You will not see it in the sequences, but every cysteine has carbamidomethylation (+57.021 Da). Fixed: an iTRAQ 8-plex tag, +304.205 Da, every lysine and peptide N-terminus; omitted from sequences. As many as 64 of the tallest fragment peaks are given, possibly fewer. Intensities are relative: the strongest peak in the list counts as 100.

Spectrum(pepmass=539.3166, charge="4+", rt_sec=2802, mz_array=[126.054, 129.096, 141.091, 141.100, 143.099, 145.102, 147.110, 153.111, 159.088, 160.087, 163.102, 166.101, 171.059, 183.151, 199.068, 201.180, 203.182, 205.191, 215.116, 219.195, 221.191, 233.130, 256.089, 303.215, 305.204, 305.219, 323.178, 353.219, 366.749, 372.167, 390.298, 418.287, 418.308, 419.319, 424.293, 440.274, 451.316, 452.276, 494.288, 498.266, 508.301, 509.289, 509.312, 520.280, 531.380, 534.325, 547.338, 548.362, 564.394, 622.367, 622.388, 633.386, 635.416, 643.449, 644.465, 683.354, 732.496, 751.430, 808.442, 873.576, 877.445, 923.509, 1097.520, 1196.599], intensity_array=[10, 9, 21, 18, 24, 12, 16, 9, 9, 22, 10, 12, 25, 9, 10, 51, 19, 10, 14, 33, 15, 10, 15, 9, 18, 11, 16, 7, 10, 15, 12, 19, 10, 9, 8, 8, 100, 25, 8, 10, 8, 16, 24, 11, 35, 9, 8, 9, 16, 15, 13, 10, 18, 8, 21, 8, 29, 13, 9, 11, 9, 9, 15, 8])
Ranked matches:
- FGLEGCEVLIPALK (secure, 99%)
Modifications: only the fixed ones | Chemical formula: C85[13C]14H164N22[15N]2O26S | Theoretical neutral mass: 2153.2380 Da | Protein: 2-oxoglutarate dehydrogenase complex component E1 (Ogdh, Q60597) | Residues: 278-291 | Taxon: Mus musculus | Order not fixed by the main ion series: C6-E7, P11-A12
Peak assignments: y4++ 366.749, a1 424.293, y1 451.316, b1 452.276, b2 509.312, y2 564.394, b3 622.388, y4 732.496, b4 751.430, b5 808.442, b7 1097.520, b8 1196.599

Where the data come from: Sample species: Mus musculus. Enzymatic digestion was performed using trypsin. The instrument in this experiment was TripleTOF 5600.